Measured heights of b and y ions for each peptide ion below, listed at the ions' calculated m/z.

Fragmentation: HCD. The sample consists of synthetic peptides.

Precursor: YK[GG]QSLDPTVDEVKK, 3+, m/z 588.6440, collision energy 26
136.074(50) [immonium Y]
147.113(40) [y_1]
275.208(40) [y_2]
311.153(20) [b_4++]
359.211(20) [y_6++]
367.695(20) [b_5++]
374.276(20) [y_3]
406.208(120) [b_2]
425.209(140) [b_6++]
458.261(999) [y_8++]
473.735(20) [b_7++]
503.319(40) [y_4]
515.774(140) [y_9++]
524.259(40) [b_8++]
534.267(60) [b_3]
615.832(30) [y_11++]
618.346(220) [y_5]
621.299(110) [b_4]
679.862(80) [y_12++]
717.414(190) [y_6]
734.383(130) [b_5]
800.931(40) [y_13++]
818.462(170) [y_7]
849.410(519) [b_6]
915.515(440) [y_8]
1030.542(120) [y_9]
1047.510(30) [b_8]

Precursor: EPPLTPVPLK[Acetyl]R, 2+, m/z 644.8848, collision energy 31
175.119(20) [y_1]
227.103(40) [b_2]
324.155(10) [b_3]
376.245(20) [y_6++]
426.769(30) [y_7++]
437.239(10) [b_4]
531.837(30) [y_9++]
538.287(10) [b_5]
555.361(200) [y_4]
580.364(130) [y_10++]
654.430(20) [y_5]
751.482(999) [y_6]
852.530(180) [y_7]
965.614(40) [y_8]
1062.667(220) [y_9]

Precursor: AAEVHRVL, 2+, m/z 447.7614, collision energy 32
132.102(40) [y_1]
143.081(470) [b_2]
231.170(30) [y_2]
262.669(240) [y_4++]
272.124(310) [b_3]
312.203(250) [y_5++]
332.680(80) [b_6++]
376.724(110) [y_6++]
382.214(60) [b_7++]
387.271(290) [y_3]
412.243(280) [y_7++]
508.251(20) [b_5]
524.330(999) [y_4]
623.399(659) [y_5]
664.353(50) [b_6]
752.441(629) [y_6]
823.478(110) [y_7]

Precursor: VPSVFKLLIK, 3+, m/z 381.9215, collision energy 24
147.113(70) [y_1]
197.128(20) [b_2]
260.197(40) [y_2]
284.160(30) [b_3]
373.281(40) [y_3]
381.268(30) [y_6++]
430.802(30) [y_7++]
474.318(170) [y_8++]
486.365(50) [y_4]
522.844(999) [y_9++]
614.460(30) [y_5]
761.528(120) [y_6]
860.597(70) [y_7]
947.629(80) [y_8]

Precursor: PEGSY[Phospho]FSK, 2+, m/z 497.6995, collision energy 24
147.113(90) [y_1]
227.103(410) [b_2]
234.145(70) [y_2]
284.124(50) [b_3]
371.156(10) [b_4]
381.213(30) [y_3]
614.186(30) [b_5]
624.243(30) [y_4]
711.275(50) [y_5]
761.254(60) [b_6]
768.296(999) [y_6]
848.286(50) [b_7]
897.339(350) [y_7]

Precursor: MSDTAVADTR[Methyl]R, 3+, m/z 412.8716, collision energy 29
175.119(100) [y_1]
219.080(50) [b_2]
223.645(220) [y_3++]
316.677(40) [y_5++]
366.212(60) [y_6++]
401.730(110) [y_7++]
446.283(70) [y_3]
452.254(420) [y_8++]
509.767(320) [y_9++]
553.283(999) [y_10++]
561.310(20) [y_4]
632.347(30) [y_5]
731.416(10) [y_6]

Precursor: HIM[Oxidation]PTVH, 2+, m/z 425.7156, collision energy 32
156.077(999) [y_1]
251.150(210) [b_2]
255.145(110) [y_2]
298.647(40) [b_5++]
398.186(80) [b_3]
453.246(150) [y_4]
600.281(100) [y_5]
695.354(40) [b_6]
713.365(60) [y_6]

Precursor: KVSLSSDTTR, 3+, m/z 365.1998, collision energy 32
175.119(480) [y_1]
228.171(130) [b_2]
276.167(460) [y_2]
315.203(260) [b_3]
377.214(999) [y_3]
428.287(260) [b_4]
492.241(559) [y_4]
515.319(30) [b_5]
579.273(410) [y_5]
666.305(70) [y_6]

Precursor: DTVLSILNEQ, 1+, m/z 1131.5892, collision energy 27
147.076(150) [y_1]
276.119(300) [y_2]
316.150(674) [b_3]
390.162(400) [y_3]
429.234(999) [b_4]
503.246(549) [y_4]
516.266(774) [b_5]
629.350(624) [b_6]
703.362(275) [y_6]
742.435(225) [b_7]
985.520(999) [b_9]

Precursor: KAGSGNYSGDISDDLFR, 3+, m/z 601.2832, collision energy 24
175.119(50) [y_1]
322.187(60) [y_2]
339.664(20) [b_7++]
376.682(50) [y_6++]
383.180(50) [b_8++]
433.224(80) [y_7++]
435.271(60) [y_3]
469.204(190) [b_10++]
515.257(100) [b_6]
525.746(50) [b_11++]
550.298(130) [y_4]
569.262(70) [b_12++]
665.325(320) [y_5]
678.321(160) [b_7]
684.289(10) [b_14++]
752.357(999) [y_6]
765.353(70) [b_8]
822.374(50) [b_9]
865.441(130) [y_7]
937.401(649) [b_10]
980.468(50) [y_8]
1037.490(150) [y_9]
1050.485(70) [b_11]
1124.522(30) [y_10]

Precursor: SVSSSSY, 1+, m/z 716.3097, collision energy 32
182.081(430) [y_1]
187.108(999) [b_2]
269.113(909) [y_2]
274.140(529) [b_3]
356.145(180) [y_3]
361.172(110) [b_4]
443.177(70) [y_4]
448.204(60) [b_5]
530.209(110) [y_5]

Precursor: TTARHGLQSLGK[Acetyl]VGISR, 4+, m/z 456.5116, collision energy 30
175.119(70) [y_1]
203.103(20) [b_2]
262.151(170) [y_2]
266.166(20) [y_5++]
312.664(10) [b_6++]
369.206(20) [b_7++]
375.235(100) [y_3]
430.241(20) [b_4]
432.257(999) [y_4]
476.752(260) [b_9++]
531.325(380) [y_5]
533.294(120) [b_10++]
561.804(210) [b_11++]
567.300(30) [b_5]
646.857(210) [b_12++]
701.430(10) [y_6]
724.902(20) [b_14++]
737.405(50) [b_7]
758.452(30) [y_7]
865.464(50) [b_8]
952.496(20) [b_9]
1122.601(30) [b_11]